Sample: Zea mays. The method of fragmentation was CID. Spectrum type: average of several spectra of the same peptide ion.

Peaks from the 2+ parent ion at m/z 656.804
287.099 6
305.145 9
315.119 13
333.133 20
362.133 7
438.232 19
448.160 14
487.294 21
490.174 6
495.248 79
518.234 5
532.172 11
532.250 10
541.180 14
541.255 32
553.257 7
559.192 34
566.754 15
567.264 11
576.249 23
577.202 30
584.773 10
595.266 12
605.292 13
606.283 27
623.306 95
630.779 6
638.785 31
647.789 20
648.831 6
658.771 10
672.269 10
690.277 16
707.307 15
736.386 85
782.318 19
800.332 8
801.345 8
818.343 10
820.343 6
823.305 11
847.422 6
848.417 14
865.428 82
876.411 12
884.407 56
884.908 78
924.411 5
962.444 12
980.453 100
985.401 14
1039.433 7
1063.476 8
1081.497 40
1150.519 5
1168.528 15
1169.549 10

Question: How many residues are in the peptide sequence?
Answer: Number of residues: 12.

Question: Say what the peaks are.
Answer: a4 at 305.145, b4 at 333.133, y3 at 438.232, b5 at 448.160, y4 at 495.248, y9-H2O 2+ at 532.250, y9 2+ at 541.255, b6-H2O at 559.192, b6 at 577.202, y10 2+ at 584.773, y5-NH3 at 606.283, y5 at 623.306, precursor-H2O 2+ at 647.789, b7-H2O at 672.269, b7 at 690.277, y6 at 736.386, b8-H2O at 800.332, b8-H2O 13C at 801.345, b8 at 818.343, y7-H2O at 847.422, y7 at 865.428, y8-H2O at 962.444, y8 at 980.453, y9 at 1081.497, y10-H2O at 1150.519, y10 at 1168.528, y10 13C at 1169.549

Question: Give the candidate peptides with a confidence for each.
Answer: {"SGSTDEIQGYQK": "99%"}

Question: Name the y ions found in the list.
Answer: y3, y4, y5, y6, y7, y8, y9 and y10.